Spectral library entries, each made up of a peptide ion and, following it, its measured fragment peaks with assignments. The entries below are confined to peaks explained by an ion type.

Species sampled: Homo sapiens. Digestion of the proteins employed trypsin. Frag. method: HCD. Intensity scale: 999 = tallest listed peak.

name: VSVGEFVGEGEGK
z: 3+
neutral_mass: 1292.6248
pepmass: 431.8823
mz: [102.055, 120.081, 129.102, 130.086, 147.113, 157.097, 159.076, 159.112, 186.123, 187.071, 187.107, 204.134, 244.092, 268.165, 286.138, 315.166, 333.177, 334.141, 373.174, 390.199, 454.224, 472.239, 501.229, 519.240, 558.251, 576.262, 601.297, 619.305, 675.325, 822.393]
rel: [133, 724, 287, 126, 188, 35, 120, 125, 104, 233, 116, 383, 72, 34, 59, 95, 60, 152, 32, 334, 50, 85, 85, 75, 63, 999, 62, 92, 82, 23]
label: ["immonium E", "immonium F", "y1-H2O+", "y1-NH3+", "y1+", "internal VG", "internal GE-CO", "a2+", "y2-H2O+", "internal GE", "b2+", "y2+", "internal GEG", "b3-H2O+", "internal VGE", "y3-H2O+", "y3+", "internal GEF", "y4-NH3+", "y4+", "b5-H2O+", "b5+", "y5-H2O+", "y5+", "y6-H2O+", "y6+", "b6-H2O+", "b6+", "y7+", "y8+"]
Probability correct: 0.99

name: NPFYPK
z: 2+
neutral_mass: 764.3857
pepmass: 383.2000
mz: [120.081, 129.102, 130.086, 136.076, 147.113, 184.108, 195.075, 212.102, 226.155, 227.139, 244.165, 326.178, 342.145, 389.218, 407.228, 554.298, 651.350]
rel: [145, 520, 235, 245, 353, 56, 86, 27, 289, 27, 999, 357, 27, 78, 648, 218, 80]
label: ["immonium F", "y1-H2O+", "y1-NH3+", "immonium Y", "y1+", "a2+", "b2-NH3+", "b2+", "y2-H2O+", "y2-NH3+", "y2+", "y5++", "b3-NH3+", "y3-H2O+", "y3+", "y4+", "y5+"]
Probability correct: 0.99

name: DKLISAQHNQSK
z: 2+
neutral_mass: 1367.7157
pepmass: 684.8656
mz: [110.072, 129.102, 147.113, 216.136, 226.119, 234.145, 244.129, 329.219, 339.203, 340.187, 357.213, 442.301, 450.222, 470.301, 476.247, 506.771, 563.301, 596.284, 613.308, 627.353, 676.356, 724.344, 741.362, 812.405, 882.417, 899.432, 994.513, 995.497, 1007.543, 1012.519, 1125.598]
rel: [41, 760, 60, 35, 469, 164, 676, 80, 463, 71, 635, 35, 57, 145, 212, 49, 71, 65, 303, 124, 59, 75, 58, 197, 135, 999, 41, 76, 43, 671, 321]
label: ["immonium H", "y1-H2O+", "y1+", "a2+", "b2-H2O+", "y2+", "b2+", "a3+", "b3-H2O+", "b3-NH3+", "b3+", "a4+", "y8++", "b4+", "y4+", "y9++", "y10++", "y5-NH3+", "y5+", "y11++", "prec-NH3++", "y6-NH3+", "y6+", "y7+", "y8-NH3+", "y8+", "y9-H2O+", "y9-NH3+", "b9+", "y9+", "y10+"]
Probability correct: 0.99

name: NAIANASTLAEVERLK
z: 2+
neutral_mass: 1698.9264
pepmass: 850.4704
mz: [129.103, 147.113, 158.093, 186.087, 257.124, 271.177, 281.161, 282.144, 299.171, 370.208, 416.298, 467.225, 484.252, 538.263, 545.342, 555.290, 644.411, 665.871, 701.387, 757.930, 773.453, 844.490, 957.571, 1058.619, 1145.653, 1216.692, 1313.703, 1330.735, 1383.751, 1384.746, 1401.773, 1514.848]
rel: [37, 36, 307, 746, 100, 115, 95, 86, 999, 215, 147, 84, 62, 150, 155, 207, 233, 165, 334, 286, 238, 424, 303, 376, 786, 420, 96, 575, 81, 174, 901, 76]
label: ["y1-H2O+", "y1+", "a2+", "b2+", "internal ANA", "a3+", "b3-H2O+", "b3-NH3+", "b3+", "b4+", "y3+", "b5-NH3+", "b5+", "b6-NH3+", "y4+", "b6+", "y5+", "y12++", "y13++", "y14++", "y6+", "y7+", "y8+", "y9+", "y10+", "y11+", "y12-NH3+", "y12+", "y13-H2O+", "y13-NH3+", "y13+", "y14+"]
Probability correct: 0.99